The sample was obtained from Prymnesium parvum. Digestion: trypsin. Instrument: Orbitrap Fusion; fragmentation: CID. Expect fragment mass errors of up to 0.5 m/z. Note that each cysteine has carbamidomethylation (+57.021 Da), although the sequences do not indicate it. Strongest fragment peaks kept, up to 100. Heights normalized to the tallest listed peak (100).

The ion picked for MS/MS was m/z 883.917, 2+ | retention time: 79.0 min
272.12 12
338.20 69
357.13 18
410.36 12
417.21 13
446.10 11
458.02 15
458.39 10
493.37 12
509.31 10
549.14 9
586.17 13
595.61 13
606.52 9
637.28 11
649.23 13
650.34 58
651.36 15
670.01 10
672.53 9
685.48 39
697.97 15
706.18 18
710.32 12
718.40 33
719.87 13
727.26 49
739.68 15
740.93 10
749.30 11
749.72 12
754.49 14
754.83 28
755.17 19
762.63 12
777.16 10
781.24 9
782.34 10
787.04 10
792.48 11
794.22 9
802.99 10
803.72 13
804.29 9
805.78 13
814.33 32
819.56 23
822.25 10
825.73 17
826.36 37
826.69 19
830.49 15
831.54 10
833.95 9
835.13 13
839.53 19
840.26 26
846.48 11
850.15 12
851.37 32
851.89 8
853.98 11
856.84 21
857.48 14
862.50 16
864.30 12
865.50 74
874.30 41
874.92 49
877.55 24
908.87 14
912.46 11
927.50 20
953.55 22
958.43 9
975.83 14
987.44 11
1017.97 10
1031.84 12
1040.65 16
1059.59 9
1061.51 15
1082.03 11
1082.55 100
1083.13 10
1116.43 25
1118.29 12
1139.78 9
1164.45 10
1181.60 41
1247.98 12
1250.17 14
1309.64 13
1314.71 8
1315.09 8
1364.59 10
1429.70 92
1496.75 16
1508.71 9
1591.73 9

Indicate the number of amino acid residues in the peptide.
The peptide is 15 residues long.

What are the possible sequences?
DGVADKVEILNCDYR (confidence 99%)

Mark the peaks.
272.12 b3, 338.20 y2, 586.17 b6, 685.48 b7, 710.32 y5-NH3, 727.26 y5, 814.33 b8, 826.36 y14++, 840.26 y6, 874.92 p-H2O++, 927.50 b9, 953.55 y7, 1040.65 b10, 1082.55 y8, 1181.60 y9, 1309.64 y10, 1314.71 b12, 1429.70 b13

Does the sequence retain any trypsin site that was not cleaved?
1, on the C-terminal side of K6.

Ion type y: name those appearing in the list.
y2, y5, y6, y7, y8, y9, y10 and y14.